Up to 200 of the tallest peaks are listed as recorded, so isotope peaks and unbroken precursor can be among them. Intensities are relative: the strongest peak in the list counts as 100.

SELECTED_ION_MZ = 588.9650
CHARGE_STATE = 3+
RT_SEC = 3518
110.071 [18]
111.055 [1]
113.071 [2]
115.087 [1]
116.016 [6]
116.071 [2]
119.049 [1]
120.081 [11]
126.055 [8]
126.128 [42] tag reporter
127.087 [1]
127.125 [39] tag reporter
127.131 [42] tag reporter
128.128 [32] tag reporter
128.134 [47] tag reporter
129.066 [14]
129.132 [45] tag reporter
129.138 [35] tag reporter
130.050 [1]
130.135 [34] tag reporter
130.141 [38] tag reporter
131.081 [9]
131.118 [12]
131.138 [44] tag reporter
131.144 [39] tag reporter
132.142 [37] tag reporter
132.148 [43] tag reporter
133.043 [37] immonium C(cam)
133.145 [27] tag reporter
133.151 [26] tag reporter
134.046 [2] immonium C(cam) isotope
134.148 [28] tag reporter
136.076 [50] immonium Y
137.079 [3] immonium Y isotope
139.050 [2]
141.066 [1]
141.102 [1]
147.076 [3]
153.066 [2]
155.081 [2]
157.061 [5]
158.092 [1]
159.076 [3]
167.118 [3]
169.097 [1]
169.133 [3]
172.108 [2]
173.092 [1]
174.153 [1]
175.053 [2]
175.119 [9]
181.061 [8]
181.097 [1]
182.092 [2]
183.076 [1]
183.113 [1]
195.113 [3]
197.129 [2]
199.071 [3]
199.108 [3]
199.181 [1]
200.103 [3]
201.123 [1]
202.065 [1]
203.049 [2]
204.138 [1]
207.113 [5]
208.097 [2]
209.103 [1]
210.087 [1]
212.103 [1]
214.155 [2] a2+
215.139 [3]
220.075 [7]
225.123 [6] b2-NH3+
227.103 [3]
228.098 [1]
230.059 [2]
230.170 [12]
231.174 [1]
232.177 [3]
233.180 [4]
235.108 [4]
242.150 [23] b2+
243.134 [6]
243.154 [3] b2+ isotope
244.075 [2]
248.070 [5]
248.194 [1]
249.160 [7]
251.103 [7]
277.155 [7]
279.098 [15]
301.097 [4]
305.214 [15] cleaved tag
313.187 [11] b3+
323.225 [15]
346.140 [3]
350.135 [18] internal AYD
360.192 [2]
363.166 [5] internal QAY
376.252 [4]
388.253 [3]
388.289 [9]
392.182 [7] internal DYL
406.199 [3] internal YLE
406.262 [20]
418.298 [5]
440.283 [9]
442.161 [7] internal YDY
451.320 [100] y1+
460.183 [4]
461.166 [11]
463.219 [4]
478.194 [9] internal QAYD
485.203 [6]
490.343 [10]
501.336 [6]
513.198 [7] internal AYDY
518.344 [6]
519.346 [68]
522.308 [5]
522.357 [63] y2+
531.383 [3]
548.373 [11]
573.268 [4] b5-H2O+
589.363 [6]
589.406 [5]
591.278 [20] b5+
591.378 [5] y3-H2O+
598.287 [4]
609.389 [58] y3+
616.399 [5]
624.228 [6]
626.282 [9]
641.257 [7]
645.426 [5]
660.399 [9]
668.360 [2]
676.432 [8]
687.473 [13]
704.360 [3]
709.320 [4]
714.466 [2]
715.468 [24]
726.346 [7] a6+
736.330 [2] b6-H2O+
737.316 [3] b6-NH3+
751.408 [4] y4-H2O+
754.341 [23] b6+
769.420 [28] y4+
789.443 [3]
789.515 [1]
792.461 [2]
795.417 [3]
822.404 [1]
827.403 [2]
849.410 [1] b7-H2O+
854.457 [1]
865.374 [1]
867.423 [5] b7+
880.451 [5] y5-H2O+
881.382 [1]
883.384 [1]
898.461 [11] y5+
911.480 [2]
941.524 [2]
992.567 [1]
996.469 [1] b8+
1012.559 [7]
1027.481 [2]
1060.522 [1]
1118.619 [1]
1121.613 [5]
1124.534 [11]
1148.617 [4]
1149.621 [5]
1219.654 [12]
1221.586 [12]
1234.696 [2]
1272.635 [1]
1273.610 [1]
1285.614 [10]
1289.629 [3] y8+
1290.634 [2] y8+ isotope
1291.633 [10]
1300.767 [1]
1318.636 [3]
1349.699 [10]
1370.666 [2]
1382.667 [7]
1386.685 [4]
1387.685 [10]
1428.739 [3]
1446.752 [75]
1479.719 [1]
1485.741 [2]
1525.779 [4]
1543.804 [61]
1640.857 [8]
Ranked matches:
1) IQAYDYLEC[Carbamidomethyl]SAK[TMTpro], probability 99%
Modified residues: carbamidomethylation on C9 and a TMTpro tag on K12
Calculated mass: 1763.8725 Da
Matched intensity: 57%
Cleavages seen: 10 of 11
From protein: Rho-related GTP-binding protein RhoB (Rhob, P62747)
Protein positions: 151-162
Species: Rattus norvegicus

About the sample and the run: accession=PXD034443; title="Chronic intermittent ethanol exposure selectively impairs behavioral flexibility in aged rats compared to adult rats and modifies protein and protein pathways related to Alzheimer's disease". The sample comes from Rattus norvegicus. Sample conditions: material: hippocampus; time: young adult (8 weeks old at start); tmt mix: ethanol gavage and water gavage rats; fraction: 16. Protease for the digest: trypsin. Run on Q Exactive HF.